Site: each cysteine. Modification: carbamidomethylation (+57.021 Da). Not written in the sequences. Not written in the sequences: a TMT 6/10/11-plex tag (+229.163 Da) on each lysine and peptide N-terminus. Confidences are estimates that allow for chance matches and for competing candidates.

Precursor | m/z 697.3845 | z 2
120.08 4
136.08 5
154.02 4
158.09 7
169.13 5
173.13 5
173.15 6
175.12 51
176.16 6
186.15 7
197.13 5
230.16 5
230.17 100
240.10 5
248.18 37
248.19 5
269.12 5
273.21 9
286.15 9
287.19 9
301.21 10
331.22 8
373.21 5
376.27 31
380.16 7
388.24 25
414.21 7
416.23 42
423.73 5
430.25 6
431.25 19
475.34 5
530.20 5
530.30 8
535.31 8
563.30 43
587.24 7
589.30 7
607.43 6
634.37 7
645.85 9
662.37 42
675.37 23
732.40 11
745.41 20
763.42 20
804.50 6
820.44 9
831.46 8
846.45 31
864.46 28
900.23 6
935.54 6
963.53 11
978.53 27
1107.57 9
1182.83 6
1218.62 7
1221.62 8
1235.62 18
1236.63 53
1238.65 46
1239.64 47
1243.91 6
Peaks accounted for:
m/z 175.12: y1 +R
m/z 530.30: y4 +VQQ
m/z 732.40: y6 +TT
m/z 831.46: y7 +V
m/z 978.53: y8 +F
m/z 1107.57: y9 +E
m/z 287.19: b1 +G
m/z 416.23: b2 +E
m/z 563.30: b3 +F
m/z 662.37: b4 +V
m/z 763.42: b5 +T
m/z 864.46: b6 +T
m/z 963.53: b7 +V
m/z 158.09: y1-NH3
m/z 286.15: y2-NH3
m/z 414.21: y3-NH3
m/z 745.41: b5-H2O
m/z 846.45: b6-H2O
m/z 388.24: a2
m/z 535.31: a3
m/z 634.37: a4
m/z 935.54: a7
m/z 120.08: immonium F
m/z 230.17: cleaved tag
Matches:
1. GEFVTTVQQR (99%)
Monoisotopic mass: 1392.7564 Da
Mass error: -1.4 ppm
Intensity explained: 53%
Backbone bonds with an ion: 8 of 9
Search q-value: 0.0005
Protein: Malate dehydrogenase, cytoplasmic (MDH1, P40925)
Position in protein: 221-230
Organism: Homo sapiens
Neutral mass: 1392.754 Da
Residues the ladder does not order: none

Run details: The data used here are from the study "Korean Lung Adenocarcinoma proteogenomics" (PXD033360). The sample was obtained from Homo sapiens. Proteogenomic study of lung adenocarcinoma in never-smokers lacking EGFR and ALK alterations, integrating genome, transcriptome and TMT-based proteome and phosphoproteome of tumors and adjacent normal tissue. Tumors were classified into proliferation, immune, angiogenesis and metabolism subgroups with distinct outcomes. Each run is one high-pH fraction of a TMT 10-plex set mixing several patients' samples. Proteins were digested with trypsin. Acquisition details: instrument Q Exactive, fragmentation HCD.